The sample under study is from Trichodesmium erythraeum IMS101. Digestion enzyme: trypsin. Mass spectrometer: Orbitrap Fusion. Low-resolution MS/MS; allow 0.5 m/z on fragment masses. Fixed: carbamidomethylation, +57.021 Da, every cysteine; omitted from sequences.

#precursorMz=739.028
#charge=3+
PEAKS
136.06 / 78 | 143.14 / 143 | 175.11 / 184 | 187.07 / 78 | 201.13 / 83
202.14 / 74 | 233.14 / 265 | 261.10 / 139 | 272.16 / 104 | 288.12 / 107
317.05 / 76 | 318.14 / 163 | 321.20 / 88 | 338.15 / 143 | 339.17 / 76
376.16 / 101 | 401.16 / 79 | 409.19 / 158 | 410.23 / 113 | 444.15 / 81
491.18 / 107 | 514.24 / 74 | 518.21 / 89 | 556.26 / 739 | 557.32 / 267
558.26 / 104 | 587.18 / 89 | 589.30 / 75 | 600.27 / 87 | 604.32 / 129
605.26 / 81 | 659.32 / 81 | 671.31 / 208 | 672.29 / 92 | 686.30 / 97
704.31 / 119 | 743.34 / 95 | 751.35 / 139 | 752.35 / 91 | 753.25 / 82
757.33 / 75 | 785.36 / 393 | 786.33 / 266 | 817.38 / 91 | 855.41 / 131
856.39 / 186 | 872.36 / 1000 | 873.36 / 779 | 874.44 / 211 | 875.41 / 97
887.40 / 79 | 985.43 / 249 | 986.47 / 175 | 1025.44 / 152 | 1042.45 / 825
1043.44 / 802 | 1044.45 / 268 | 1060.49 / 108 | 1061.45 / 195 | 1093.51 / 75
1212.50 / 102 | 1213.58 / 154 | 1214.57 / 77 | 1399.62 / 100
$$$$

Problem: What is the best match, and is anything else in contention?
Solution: {"FLGVDGDLGEGLGLSNDFAYR": "secure"}

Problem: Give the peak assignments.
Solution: {"y7+": 872.36, "y9+": 1042.45, "y4+": 556.26, "y6+": 785.36, "y4+ iso1": 557.32, "a2+": 233.14, "y8+": 985.43, "y5+": 671.31, "b9-H2O+": 856.39, "y1+": 175.11, "y8+ iso1": 986.47, "b3+": 318.14, "y3+": 409.19, "y9-NH3+ or y20-H2O++": 1025.44, "y2+": 338.15, "b2+": 261.10, "y7-NH3+": 855.41, "b7+": 704.31, "b11+": 1060.49, "y11+": 1212.50, "b7-H2O+": 686.30, "b8+": 817.38, "b12++": 587.18, "y2-NH3+": 321.20, "Imm-Y": 136.06, "b6+": 589.30, "b5-H2O+": 514.24}